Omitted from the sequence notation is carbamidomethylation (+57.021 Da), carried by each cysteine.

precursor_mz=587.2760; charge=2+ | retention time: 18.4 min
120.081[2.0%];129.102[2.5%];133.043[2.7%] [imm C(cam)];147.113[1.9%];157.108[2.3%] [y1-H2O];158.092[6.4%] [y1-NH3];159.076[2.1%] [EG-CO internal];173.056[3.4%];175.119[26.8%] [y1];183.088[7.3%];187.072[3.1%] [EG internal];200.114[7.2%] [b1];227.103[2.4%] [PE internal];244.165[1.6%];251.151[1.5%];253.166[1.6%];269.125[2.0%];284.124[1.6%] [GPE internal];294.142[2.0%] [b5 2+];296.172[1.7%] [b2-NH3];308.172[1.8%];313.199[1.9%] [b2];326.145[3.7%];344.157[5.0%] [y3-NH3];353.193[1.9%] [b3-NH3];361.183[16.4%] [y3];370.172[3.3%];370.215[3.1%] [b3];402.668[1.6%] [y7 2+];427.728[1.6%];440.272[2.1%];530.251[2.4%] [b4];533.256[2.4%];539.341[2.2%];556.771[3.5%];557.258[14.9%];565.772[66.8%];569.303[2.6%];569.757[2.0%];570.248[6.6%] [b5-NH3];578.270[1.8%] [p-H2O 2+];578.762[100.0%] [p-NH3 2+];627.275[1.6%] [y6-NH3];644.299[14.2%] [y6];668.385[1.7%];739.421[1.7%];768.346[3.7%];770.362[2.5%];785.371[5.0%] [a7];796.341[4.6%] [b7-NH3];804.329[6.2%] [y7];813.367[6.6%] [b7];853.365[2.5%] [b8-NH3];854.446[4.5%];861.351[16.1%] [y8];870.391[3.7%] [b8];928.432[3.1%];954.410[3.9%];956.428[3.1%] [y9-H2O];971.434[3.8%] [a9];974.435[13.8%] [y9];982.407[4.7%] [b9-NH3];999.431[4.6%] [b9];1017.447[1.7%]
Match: [+43.0058]-RLGCGPEGER (prob. 99%)
Modifications: carbamylation on the N-terminus
Bonds covered: 8 of 9
Precursor neutral mass: 1172.537 Da

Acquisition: Organism(s): Homo sapiens. Conditions of this sample: clinical group: histologically normal; time: adult; material: CD4+ T cells; extract: basic reversed-phase peptide fractionation; method: basic reversed-phase fractionation, LTQ Orbitrap Elite; fraction: 05. enzyme=trypsin. Ions fragmented via HCD.